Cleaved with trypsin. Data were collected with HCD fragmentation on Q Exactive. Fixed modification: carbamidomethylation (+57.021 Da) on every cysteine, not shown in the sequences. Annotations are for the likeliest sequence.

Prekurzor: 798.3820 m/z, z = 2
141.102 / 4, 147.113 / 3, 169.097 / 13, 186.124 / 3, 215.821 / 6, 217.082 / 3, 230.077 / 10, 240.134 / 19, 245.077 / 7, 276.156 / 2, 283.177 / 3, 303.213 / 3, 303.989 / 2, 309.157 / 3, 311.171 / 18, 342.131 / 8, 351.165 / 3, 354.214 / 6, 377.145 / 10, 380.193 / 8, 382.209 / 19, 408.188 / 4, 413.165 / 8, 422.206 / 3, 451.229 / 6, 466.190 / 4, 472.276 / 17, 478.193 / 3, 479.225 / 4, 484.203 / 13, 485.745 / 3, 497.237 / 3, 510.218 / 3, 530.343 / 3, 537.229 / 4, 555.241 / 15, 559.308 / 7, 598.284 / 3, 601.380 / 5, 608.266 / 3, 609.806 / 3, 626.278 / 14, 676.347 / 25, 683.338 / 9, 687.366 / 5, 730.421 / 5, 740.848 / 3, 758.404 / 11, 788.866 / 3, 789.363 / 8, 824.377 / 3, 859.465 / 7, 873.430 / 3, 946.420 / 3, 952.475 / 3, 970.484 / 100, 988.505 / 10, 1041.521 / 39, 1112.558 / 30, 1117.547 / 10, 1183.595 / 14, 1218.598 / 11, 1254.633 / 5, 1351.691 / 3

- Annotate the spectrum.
  147.113 y1
276.156 y2
472.276 y4
559.308 y5
687.366 y7
758.404 y8
873.430 y9
970.484 y10
485.745 y10++
1041.521 y11
1112.558 y12
1183.595 y13
1254.633 y14
1351.691 y15
676.347 y15++
245.077 b2
342.131 b3
413.165 b4
484.203 b5
555.241 b6
626.278 b7
952.475 y10-H2O
466.190 b5-H2O
537.229 b6-H2O
608.266 b7-H2O
217.082 a2
598.284 a7
141.102 int(PA-CO)
169.097 int(PA)
240.134 int(PAA)
311.171 int(PAAA)
382.209 int(PAAAA)

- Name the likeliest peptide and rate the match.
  {"DEPAAAAPDAGASPVEK": "99%"}

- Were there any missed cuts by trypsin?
  Zero.

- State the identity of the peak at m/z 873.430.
  You are looking at y9 at m/z 873.430, which corresponds to the last 9 residues (DAGASPVEK), charge 1+.